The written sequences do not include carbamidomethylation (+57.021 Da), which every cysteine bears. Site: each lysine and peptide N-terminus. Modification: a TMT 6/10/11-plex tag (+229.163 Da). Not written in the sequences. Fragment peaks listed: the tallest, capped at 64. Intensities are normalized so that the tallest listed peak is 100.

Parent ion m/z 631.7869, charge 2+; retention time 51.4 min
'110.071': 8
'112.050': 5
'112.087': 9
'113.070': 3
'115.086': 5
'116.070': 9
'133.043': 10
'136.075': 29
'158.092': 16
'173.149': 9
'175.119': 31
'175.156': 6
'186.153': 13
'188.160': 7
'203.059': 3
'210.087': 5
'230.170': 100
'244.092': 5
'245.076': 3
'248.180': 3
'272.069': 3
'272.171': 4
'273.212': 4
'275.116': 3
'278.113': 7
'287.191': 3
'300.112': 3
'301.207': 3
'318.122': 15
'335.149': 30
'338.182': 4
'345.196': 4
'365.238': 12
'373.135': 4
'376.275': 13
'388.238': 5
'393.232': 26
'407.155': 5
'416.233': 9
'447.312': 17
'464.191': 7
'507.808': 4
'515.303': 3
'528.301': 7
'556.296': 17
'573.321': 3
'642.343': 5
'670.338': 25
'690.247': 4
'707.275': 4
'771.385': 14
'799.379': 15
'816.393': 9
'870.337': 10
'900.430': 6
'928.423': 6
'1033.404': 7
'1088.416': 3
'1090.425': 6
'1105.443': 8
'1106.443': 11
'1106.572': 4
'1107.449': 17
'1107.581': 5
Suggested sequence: YYNEECR - 99%
Calculated mass: 1261.5600 Da; Precursor mass error: -0.6 ppm; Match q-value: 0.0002; Source protein: Poly(ADP-ribose) glycohydrolase (PARG, Q86W56); Species: Homo sapiens; Precursor neutral mass: 1261.559 Da; Residues whose order the peaks leave open: none
Peak assignments:
'110.071': 8 ?
'112.050': 5 ?
'112.087': 9 imm. R-NH3
'113.070': 3 ?
'115.086': 5 ?
'116.070': 9 ?
'133.043': 10 imm. C(cam)
'136.075': 29 imm. Y
'158.092': 16 y_1-NH3
'173.149': 9 ?
'175.119': 31 y_1
'175.156': 6 ?
'186.153': 13 ?
'188.160': 7 ?
'203.059': 3 ?
'210.087': 5 ?
'230.170': 100 intact tag
'244.092': 5 ?
'245.076': 3 ?
'248.180': 3 ?
'272.069': 3 ?
'272.171': 4 ?
'273.212': 4 ?
'275.116': 3 ?
'278.113': 7 ?
'287.191': 3 ?
'300.112': 3 ?
'301.207': 3 ?
'318.122': 15 y_2-NH3
'335.149': 30 y_2
'338.182': 4 ?
'345.196': 4 ?
'365.238': 12 a_1
'373.135': 4 int(NEE)
'376.275': 13 ?
'388.238': 5 ?
'393.232': 26 b_1
'407.155': 5 int(YNE)
'416.233': 9 ?
'447.312': 17 ?
'464.191': 7 y_3
'507.808': 4 ?
'515.303': 3 ?
'528.301': 7 a_2
'556.296': 17 b_2
'573.321': 3 ?
'642.343': 5 a_3
'670.338': 25 b_3
'690.247': 4 y_5-NH3
'707.275': 4 y_5
'771.385': 14 a_4
'799.379': 15 b_4
'816.393': 9 ?
'870.337': 10 y_6
'900.430': 6 a_5
'928.423': 6 b_5
'1033.404': 7 ?
'1088.416': 3 ?
'1090.425': 6 ?
'1105.443': 8 ?
'1106.443': 11 ?
'1106.572': 4 ?
'1107.449': 17 ?
'1107.581': 5 ?

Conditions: The biological material was derived from Homo sapiens. Conditions of this sample: strain: KKU-055; material: biliary tract cancer cells; extract: whole proteome. The proteins underwent trypsin digestion. Run on Q Exactive.